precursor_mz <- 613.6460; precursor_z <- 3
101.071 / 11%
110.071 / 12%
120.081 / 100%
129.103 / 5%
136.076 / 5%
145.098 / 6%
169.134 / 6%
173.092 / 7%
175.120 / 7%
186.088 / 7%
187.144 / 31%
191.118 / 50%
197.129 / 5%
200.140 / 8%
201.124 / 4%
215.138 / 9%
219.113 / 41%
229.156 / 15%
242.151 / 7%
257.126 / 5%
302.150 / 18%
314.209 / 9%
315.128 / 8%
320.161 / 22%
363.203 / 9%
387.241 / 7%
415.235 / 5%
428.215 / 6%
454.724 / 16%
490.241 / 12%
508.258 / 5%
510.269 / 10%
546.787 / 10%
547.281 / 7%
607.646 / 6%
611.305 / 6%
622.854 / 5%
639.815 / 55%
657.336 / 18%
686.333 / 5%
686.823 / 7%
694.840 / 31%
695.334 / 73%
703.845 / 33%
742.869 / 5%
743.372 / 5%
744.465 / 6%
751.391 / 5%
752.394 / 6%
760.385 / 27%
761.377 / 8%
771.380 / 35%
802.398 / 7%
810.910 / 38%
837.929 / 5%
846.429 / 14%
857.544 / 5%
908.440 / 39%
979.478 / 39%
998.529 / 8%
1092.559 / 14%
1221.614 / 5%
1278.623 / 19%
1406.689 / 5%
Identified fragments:
175.120 → y1
363.203 → y3
510.269 → y4
657.336 → y5
771.380 → y6
908.440 → y7
454.724 → y7^2+
979.478 → y8
490.241 → y8^2+
1092.559 → y9
546.787 → y9^2+
611.305 → y10^2+
1278.623 → y11
639.815 → y11^2+
1406.689 → y12
703.845 → y12^2+
760.385 → y13^2+
810.910 → y14^2+
846.429 → y15^2+
219.113 → b2
320.161 → b3
694.840 → y12-H2O^2+
695.334 → y12-NH3^2+
802.398 → y14-NH3^2+
302.150 → b3-H2O
415.235 → b4-H2O
191.118 → a2
607.646 → p-H2O^3+
145.098 → internal AT-CO
173.092 → internal AT
186.088 → internal QG
187.144 → internal TL-CO
197.129 → internal TL-H2O
215.138 → internal TL
242.151 → internal LQ
315.128 → internal QGE
428.215 → internal LQGE
101.071 → imm. Q
110.071 → imm. H
120.081 → imm. F
Top candidate: FATLQGEIAHNFFSTR, 99%
Theoretical neutral mass: 1837.9111 Da | Precursor mass error: +2.7 ppm | Intensity explained: 85% | Protein: Thiol-disulfide oxidoreductase DCC (Celly_2828, F0RBJ5) | Residues: 35-50 | Protein's organism: Cellulophaga lytica | Measured neutral mass: 1837.916 Da

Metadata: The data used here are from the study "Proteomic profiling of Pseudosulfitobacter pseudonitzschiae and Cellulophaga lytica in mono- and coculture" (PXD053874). Organisms in this study: Cellulophaga lytica and Pseudosulfitobacter pseudonitzschiae. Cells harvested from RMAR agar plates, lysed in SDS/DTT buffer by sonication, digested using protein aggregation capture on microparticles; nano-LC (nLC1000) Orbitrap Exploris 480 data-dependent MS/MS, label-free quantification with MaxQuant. Conditions of this sample: material: cells from agar colonies; medium: RMAR agar (1.2% agar). Protease for the digest: trypsin. Tandem mass spectra were obtained on Orbitrap Exploris 480 by means of HCD fragmentation.